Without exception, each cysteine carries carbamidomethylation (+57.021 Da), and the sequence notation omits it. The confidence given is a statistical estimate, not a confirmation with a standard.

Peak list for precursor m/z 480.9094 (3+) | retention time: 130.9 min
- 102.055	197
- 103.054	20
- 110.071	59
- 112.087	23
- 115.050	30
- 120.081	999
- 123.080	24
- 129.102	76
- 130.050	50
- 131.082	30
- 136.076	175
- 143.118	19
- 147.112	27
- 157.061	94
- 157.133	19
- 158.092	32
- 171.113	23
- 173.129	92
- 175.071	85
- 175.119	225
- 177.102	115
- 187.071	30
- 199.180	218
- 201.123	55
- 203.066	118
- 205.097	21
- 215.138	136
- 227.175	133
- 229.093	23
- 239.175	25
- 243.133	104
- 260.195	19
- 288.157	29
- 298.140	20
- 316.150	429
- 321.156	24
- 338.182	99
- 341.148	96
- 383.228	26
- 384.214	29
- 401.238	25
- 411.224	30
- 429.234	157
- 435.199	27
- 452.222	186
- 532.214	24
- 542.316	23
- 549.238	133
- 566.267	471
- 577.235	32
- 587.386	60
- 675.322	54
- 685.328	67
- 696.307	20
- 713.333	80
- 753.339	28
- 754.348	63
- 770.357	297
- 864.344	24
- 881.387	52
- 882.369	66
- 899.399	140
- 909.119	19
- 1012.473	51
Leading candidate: SDLLLEGFNNYR
Posterior probability: 99%
Error: +1.3 ppm
Bond coverage: 10 of 11
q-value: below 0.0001
From protein: Myosin-10 (Myh10, Q61879)
Protein positions: 297-308
Neutral mass: 1439.706 Da
Peaks accounted for: 102.055 imm E, 112.087 imm R-NH3, 120.081 imm F, 136.076 imm Y, 158.092 y1-NH3, 175.071 a2, 175.119 y1, 177.102 int GF-CO, 187.071 int EG, 199.180 int LL-CO, 203.066 b2, 205.097 int GF, 215.138 int LE-CO, 227.175 int LL, 229.093 int NN, 243.133 int LE, 288.157 a3, 298.140 b3-H2O, 316.150 b3, 321.156 y2-NH3, 338.182 y2, 401.238 a4, 411.224 b4-H2O, 429.234 b4, 435.199 y3-NH3, 452.222 y3, 542.316 b5, 549.238 y4-NH3, 566.267 y4, 696.307 y5-NH3, 713.333 y5, 770.357 y6, 881.387 y7-H2O, 882.369 y7-NH3, 899.399 y7

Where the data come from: Organism of origin: Mus musculus. Experimental condition: material: whole brain lysate immunoprecipitate; treatment: anti-Gαo IP, GDP; dose: 100 µM nucleotide; extract: gel plug in-gel tryptic digest. The proteins were cleaved with trypsin. Which instrument? Q Exactive Plus.